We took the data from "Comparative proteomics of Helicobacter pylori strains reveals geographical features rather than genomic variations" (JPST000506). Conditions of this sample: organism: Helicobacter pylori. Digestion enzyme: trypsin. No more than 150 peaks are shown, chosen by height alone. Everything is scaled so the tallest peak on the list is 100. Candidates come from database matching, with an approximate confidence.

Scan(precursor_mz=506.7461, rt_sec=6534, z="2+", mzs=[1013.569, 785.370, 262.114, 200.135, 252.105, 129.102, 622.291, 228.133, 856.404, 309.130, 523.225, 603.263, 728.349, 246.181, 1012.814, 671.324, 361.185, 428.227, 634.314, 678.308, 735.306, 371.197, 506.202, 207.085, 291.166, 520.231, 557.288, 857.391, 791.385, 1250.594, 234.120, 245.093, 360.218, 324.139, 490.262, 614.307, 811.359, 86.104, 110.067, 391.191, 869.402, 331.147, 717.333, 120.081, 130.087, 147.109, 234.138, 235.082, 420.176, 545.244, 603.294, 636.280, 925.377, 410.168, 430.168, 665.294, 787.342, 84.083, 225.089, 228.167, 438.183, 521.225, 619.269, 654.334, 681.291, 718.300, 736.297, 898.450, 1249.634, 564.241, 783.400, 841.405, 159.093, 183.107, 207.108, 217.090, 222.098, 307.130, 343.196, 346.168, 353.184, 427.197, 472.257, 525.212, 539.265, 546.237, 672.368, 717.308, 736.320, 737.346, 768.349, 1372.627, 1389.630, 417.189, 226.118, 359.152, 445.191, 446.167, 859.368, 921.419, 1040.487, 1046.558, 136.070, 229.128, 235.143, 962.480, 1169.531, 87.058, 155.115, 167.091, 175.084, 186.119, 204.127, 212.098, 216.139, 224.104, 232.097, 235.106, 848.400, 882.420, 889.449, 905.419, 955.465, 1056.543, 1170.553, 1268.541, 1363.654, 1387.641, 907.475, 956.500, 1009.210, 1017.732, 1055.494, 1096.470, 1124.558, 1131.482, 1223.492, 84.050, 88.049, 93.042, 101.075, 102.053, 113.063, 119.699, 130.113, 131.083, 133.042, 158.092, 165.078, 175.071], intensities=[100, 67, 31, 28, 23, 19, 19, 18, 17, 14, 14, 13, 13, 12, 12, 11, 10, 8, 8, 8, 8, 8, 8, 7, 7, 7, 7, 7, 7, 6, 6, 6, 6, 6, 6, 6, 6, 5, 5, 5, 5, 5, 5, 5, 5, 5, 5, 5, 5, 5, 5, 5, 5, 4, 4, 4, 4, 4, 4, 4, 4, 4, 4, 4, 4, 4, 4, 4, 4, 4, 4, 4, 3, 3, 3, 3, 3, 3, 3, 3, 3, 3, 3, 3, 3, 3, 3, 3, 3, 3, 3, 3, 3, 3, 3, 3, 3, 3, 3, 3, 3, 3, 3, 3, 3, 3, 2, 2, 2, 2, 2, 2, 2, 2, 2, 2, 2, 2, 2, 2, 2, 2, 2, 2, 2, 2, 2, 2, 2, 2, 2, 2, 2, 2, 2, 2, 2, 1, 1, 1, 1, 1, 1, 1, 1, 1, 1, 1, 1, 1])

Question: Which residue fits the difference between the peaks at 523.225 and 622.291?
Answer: The observed gap, 99.066, agrees with the residue mass of valine (V), 99.068.

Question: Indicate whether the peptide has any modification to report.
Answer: Yes. Present: carbamidomethylation on the N-terminus and carbamidomethylation on C5.

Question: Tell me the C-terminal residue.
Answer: The residue is arginine (R).

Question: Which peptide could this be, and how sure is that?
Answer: [Carbamidomethyl]-VAYVC[Carbamidomethyl]STR - highly likely, 85%

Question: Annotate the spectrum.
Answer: y6 = 785.370, y4^2+ = 262.114, a2 = 200.135, a1 = 129.102, y5 = 622.291, b2 = 228.133, y7 = 856.404, y4 = 523.225, b4 = 490.262, b3 = 391.191, y7-17^2+ = 420.176, y3-17 = 346.168, b4-18 = 472.257, b6 = 737.346, y6-17 = 768.349, Imm-C(cam) = 133.042, y1-17 = 158.092

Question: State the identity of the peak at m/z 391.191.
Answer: The identity of the m/z 391.191 peak is b3: the first 3 residues (VAY), charge 1+.

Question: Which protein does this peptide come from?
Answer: Protein VdlD (vdlD, P0A0Q7, Helicobacter pylori), residues 53 to 60.